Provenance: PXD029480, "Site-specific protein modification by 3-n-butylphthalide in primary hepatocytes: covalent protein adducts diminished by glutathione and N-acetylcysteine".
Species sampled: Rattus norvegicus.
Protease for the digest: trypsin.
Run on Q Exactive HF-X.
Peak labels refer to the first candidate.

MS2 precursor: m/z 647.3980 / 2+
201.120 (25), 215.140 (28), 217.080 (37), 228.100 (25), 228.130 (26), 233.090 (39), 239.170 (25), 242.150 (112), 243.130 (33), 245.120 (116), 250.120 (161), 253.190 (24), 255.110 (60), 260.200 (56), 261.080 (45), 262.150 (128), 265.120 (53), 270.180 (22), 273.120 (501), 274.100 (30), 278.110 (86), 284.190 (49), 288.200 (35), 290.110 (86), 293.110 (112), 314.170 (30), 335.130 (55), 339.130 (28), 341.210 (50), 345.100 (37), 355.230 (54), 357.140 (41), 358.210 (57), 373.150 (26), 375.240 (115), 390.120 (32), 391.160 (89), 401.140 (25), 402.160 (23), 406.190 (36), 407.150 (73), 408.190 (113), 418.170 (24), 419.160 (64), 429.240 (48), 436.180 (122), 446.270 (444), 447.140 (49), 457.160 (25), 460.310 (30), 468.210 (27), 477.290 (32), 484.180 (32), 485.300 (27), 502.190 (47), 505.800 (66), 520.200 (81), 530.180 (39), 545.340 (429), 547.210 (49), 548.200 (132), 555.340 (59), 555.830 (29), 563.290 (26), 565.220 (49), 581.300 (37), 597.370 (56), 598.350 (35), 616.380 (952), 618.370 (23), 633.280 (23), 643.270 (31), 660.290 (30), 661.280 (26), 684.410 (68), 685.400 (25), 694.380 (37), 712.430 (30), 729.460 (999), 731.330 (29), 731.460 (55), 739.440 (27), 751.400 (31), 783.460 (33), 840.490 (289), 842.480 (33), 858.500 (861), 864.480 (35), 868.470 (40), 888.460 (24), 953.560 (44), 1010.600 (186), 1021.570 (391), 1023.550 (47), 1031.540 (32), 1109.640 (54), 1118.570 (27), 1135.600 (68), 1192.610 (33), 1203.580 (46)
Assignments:
| m/z | ion |
|---|---|
| 260.200 | y2 |
| 460.310 | y4 |
| 597.370 | y5 |
| 684.410 | y6 |
| 783.460 | y7 |
| 840.490 | y8 |
| 953.560 | y9 |
| 477.290 | y9++ |
| 1010.600 | y10 |
| 505.800 | y10++ |
| 555.340 | y11++ |
Plausible peptides:
  ALVGLGVSHSILK, 0.90
Chemical formula: C59H104N16O16
Precursor mass error: -0.1 ppm
Bond coverage: 9 of 12
Order not shown by the fragments: A1-L2, S10-I11, L12-K13